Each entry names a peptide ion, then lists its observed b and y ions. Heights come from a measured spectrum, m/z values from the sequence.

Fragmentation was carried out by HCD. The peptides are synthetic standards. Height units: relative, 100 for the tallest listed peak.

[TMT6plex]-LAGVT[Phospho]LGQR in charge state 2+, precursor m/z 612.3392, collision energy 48
175.119,"100" <y1>; 303.178,"10" <y2>; 343.254,"72" <b1>; 360.199,"18" <y3>; 414.291,"44" <b2>
471.313,"94" <b3>; 473.283,"24" <y4>; 570.381,"31" <b4>

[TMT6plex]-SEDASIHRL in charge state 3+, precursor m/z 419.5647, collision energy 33
132.102,"2" <y1>; 213.135,"21" <y3²⁺>; 269.677,"9" <y4²⁺>; 288.203,"13" <y2>; 313.193,"10" <y5²⁺>
317.202,"5" <b1>; 348.711,"6" <y6²⁺>; 425.262,"95" <y3>; 446.245,"26" <b2>; 538.346,"30" <y4>
561.272,"100" <b3>; 625.378,"31" <y5>; 632.309,"36" <b4>; 696.415,"4" <y6>; 719.341,"36" <b5>
832.425,"3" <b6>

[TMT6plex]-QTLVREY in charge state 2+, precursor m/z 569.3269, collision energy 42
182.081,"16" <y1>; 358.229,"30" <b1>; 414.269,"22" <b5²⁺>; 459.276,"85" <b2>; 467.225,"11" <y3>
478.790,"6" <b6²⁺>; 566.293,"9" <y4>; 572.361,"100" <b3>; 671.429,"37" <b4>; 679.377,"11" <y5>
780.425,"24" <y6>

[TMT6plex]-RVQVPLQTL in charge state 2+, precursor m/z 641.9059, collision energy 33
132.102,"7" <y1>; 233.150,"22" <y2>; 356.737,"8" <b4²⁺>; 361.208,"6" <y3>; 386.271,"3" <b1>
405.263,"16" <b5²⁺>; 461.805,"23" <b6²⁺>; 485.340,"1" <b2>; 525.835,"100" <b7²⁺>; 571.345,"15" <y5>
576.359,"45" <b8²⁺>; 613.398,"5" <b3>; 670.413,"2" <y6>; 712.467,"20" <b4>; 922.604,"11" <b6>
1050.662,"10" <b7>

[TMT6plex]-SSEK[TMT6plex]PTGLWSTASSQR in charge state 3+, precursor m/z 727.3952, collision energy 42
175.119,"100" <y1>; 303.178,"13" <y2>; 317.202,"40" <b1>; 390.210,"14" <y3>; 404.234,"26" <b2>
445.771,"63" <b4²⁺>; 477.242,"20" <y4>; 494.297,"5" <b5²⁺>; 533.277,"70" <b3>; 544.821,"23" <b6²⁺>
548.279,"29" <y5>; 573.332,"82" <b7²⁺>; 629.874,"94" <b8²⁺>; 649.326,"28" <y6>; 722.914,"31" <b9²⁺>
736.358,"58" <y7>; 766.430,"23" <b10²⁺>; 816.953,"13" <b11²⁺>; 824.454,"15" <y13²⁺>; 852.472,"5" <b12²⁺>
888.976,"3" <y14²⁺>; 890.535,"18" <b4>; 895.988,"3" <b13²⁺>; 922.438,"48" <y8>; 932.492,"7" <y15²⁺>
1003.533,"19" <b15²⁺>; 1035.522,"14" <y9>; 1092.543,"22" <y10>; 1145.657,"7" <b7>; 1193.591,"12" <y11>
1258.741,"5" <b8>; 1290.644,"76" <y12>

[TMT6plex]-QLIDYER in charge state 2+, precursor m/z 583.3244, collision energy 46
175.119,"100" <y1>; 304.162,"8" <y2>; 358.229,"82" <b1>; 467.225,"67" <y3>; 471.313,"54" <b2>
582.252,"7" <y4>; 584.397,"13" <b3>; 695.336,"4" <y5>; 699.424,"55" <b4>; 808.420,"5" <y6>
862.487,"1" <b5>

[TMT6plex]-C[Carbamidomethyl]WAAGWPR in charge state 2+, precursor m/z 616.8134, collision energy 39
175.119,"48" <y1>; 272.172,"43" <y2>; 390.201,"70" <b1>; 458.251,"5" <y3>; 515.273,"10" <y4>
576.280,"41" <b2>; 586.310,"14" <y5>; 647.317,"59" <b3>; 657.347,"25" <y6>; 718.354,"56" <b4>
775.376,"100" <b5>; 843.426,"30" <y7>; 961.455,"10" <b6>

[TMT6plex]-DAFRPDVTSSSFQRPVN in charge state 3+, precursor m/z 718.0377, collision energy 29
345.197,"30" <b1>; 360.206,"20" <b4²⁺>; 466.245,"100" <b6²⁺>; 696.852,"20" <b11²⁺>; 904.458,"20" <y16²⁺>
1221.622,"10" <y11>

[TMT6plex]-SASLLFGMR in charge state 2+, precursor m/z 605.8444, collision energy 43
175.119,"100" <y1>; 306.159,"6" <y2>; 317.202,"21" <b1>; 363.181,"10" <y3>; 388.239,"16" <b2>
475.271,"62" <b3>; 510.249,"16" <y4>; 588.355,"75" <b4>; 623.333,"10" <y5>; 701.440,"36" <b5>
736.417,"3" <y6>; 823.449,"4" <y7>; 848.508,"5" <b6>; 894.487,"3" <y8>; 905.529,"7" <b7>

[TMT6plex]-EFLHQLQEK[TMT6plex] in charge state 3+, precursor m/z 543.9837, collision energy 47
359.213,"55" <b1>; 376.276,"33" <y1>; 378.716,"12" <b4²⁺>; 442.745,"8" <b5²⁺>; 505.318,"23" <y2>
506.281,"100" <b2>; 619.365,"82" <b3>; 633.377,"16" <y3>; 746.461,"9" <y4>; 756.424,"10" <b4>
874.520,"1" <y5>